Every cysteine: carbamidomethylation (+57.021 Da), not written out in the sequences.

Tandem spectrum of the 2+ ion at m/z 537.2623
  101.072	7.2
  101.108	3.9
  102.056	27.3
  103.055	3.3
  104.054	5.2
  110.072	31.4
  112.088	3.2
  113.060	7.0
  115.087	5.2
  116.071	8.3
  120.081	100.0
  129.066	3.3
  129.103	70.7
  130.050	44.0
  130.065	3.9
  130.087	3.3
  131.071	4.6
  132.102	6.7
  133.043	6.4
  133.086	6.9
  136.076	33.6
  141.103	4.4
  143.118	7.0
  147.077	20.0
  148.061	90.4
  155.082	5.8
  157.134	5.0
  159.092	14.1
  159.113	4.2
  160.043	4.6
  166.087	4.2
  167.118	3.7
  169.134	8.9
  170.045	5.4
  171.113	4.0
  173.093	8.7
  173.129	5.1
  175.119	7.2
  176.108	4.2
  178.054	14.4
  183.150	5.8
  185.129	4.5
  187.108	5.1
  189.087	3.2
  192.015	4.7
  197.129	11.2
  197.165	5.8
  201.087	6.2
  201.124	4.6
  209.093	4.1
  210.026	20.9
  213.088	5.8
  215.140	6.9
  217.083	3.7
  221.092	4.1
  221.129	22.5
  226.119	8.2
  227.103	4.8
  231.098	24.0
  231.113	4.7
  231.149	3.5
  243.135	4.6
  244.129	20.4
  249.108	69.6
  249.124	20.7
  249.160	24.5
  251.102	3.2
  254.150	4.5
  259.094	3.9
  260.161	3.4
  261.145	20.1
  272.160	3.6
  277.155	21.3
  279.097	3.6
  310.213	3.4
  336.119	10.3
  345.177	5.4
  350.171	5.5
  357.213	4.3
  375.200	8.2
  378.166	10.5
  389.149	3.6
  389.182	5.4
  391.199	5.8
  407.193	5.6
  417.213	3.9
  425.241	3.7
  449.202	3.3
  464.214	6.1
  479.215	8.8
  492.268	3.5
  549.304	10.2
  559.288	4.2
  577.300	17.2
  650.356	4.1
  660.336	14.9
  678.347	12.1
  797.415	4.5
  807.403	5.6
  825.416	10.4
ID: KDYGITFTE (prob. 99%)
Mods: none; Elemental formula: C49H72N10O17; Theoretical neutral mass: 1072.5077 Da; Precursor mass error: +2.2 ppm; Matched intensity: 57%; Backbone bonds with an ion: 7 of 8; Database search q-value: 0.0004; Organism: Macrostomum lignano; Measured neutral mass: 1072.510 Da
Marked peaks:
imm F	120.081
y1	148.061
y2	249.108
y1-H2O	130.050
imm Y	136.076
imm E	102.056
y2-H2O	231.098
TF-CO internal	221.129
TF internal	249.124
b2	244.129
b5	577.300
b6-H2O	660.336
b6	678.347
IT-H2O internal	197.129
y3-H2O	378.166
b7	825.416
DYG internal	336.119
a5	549.304
y4-H2O	479.215
b2-H2O	226.119
GI-CO internal	143.118
IT internal	215.140
b4	464.214
b7-H2O	807.403
b3	407.193
TFT internal	350.171
b3-H2O	389.182
b2-NH3	227.103
TF-H2O internal	231.113
a7	797.415
GIT-H2O internal	254.150
b5-H2O	559.288
YG internal	221.092
a6	650.356
GI internal	171.113
a1	101.108
DY internal	279.097
GIT internal	272.160
DYGI internal	449.202
DY-CO internal	251.102

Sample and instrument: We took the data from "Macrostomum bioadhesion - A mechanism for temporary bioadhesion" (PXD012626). The analysed material came from Macrostomum lignano. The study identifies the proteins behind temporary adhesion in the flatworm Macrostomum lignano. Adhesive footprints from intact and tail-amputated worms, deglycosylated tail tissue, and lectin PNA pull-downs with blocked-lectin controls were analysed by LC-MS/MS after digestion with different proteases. Conditions of this sample: strain: DV1; material: tail tissue; extract: deglycosylated. The digestion used Lys-N. Instrument: Q Exactive, HCD.